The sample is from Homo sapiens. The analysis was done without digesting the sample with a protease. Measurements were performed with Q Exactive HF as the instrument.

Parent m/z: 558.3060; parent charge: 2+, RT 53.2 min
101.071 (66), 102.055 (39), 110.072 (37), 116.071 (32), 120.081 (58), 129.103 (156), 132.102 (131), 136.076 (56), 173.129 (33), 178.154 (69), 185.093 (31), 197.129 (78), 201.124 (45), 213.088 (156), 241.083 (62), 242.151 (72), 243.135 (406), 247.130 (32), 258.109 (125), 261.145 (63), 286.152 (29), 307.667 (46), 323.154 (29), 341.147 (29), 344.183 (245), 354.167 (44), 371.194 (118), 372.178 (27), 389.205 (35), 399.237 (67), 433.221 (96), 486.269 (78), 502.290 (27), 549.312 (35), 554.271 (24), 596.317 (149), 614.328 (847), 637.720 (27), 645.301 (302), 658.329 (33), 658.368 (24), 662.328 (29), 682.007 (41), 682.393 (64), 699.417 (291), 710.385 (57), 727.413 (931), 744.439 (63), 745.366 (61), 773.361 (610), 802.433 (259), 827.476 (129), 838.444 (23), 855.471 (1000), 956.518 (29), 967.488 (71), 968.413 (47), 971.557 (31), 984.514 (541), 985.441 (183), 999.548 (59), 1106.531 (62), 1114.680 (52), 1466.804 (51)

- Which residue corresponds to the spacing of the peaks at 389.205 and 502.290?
  Difference 113.085, in line with leucine or isoleucine (L/I) (residue mass 113.084).

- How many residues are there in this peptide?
  A total of 9 residues.

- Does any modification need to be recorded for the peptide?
  No reportable modification.

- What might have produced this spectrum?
  RELSQLQEL
Conf.: confident, 99%
Other possibilities: none found

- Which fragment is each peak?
  imm Q	101.071
imm E	102.055
y1	132.102
internal LS-CO	173.129
internal LS	201.124
internal QL	242.151
y2-H2O	243.135
internal QE	258.109
y2	261.145
b2	286.152
b5^2	307.667
y3-H2O	371.194
y3-NH3	372.178
y3	389.205
b3	399.237
b4	486.269
y4	502.290
b5-H2O	596.317
b5	614.328
a6	699.417
b6-NH3	710.385
b6	727.413
a7	827.476
b7-NH3	838.444
b7	855.471
a8	956.518
b8-NH3	967.488
b8	984.514

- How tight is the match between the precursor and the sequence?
  Using the theoretical m/z of 558.3064, one obtains an error of -0.7 ppm.

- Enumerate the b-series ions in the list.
  b2, b3, b4, b5, b6, b7 and b8.

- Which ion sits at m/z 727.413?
  The peak at m/z 727.413 belongs to b6, i.e. the first 6 residues (RELSQL), charge 1+.